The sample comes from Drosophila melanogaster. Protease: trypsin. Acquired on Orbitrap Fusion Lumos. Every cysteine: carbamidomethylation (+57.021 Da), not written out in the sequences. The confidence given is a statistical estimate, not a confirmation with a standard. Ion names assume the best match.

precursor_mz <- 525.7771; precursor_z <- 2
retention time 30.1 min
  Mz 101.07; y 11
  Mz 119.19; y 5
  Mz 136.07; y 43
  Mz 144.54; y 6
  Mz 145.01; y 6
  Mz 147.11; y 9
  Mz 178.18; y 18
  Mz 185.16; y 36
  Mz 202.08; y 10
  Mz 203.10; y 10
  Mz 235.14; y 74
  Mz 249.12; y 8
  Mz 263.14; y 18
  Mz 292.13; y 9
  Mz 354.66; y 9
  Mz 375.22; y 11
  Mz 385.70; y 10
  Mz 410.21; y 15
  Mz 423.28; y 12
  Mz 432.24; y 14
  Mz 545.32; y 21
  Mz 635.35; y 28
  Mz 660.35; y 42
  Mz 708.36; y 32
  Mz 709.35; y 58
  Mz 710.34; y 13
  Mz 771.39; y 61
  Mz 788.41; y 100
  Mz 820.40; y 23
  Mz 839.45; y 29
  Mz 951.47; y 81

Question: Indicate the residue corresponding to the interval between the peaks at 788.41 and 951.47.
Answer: The gap comes to 163.06. The residue that fits is tyrosine (Y), residue mass 163.06.

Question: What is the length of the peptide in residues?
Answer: 9 residues.

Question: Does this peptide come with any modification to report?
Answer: No reportable modification.

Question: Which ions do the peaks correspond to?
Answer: 788.41 y7+, 951.47 y8+, 235.14 a2+, 771.39 y7-NH3+, 136.07 Imm-Y, 660.35 y6+, 545.32 y5+, 263.14 b2+, 432.24 y4+, 101.07 Imm-Q, 375.22 y3+, 147.11 y1+

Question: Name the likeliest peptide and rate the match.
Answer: VYQDLGLDK (confidence 0.99)

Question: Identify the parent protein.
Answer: Palmitoyl-protein thioesterase 1 (Ppt1, Q9W3C7), residues 271 to 279; the same sequence is also encoded elsewhere (other genes: 1).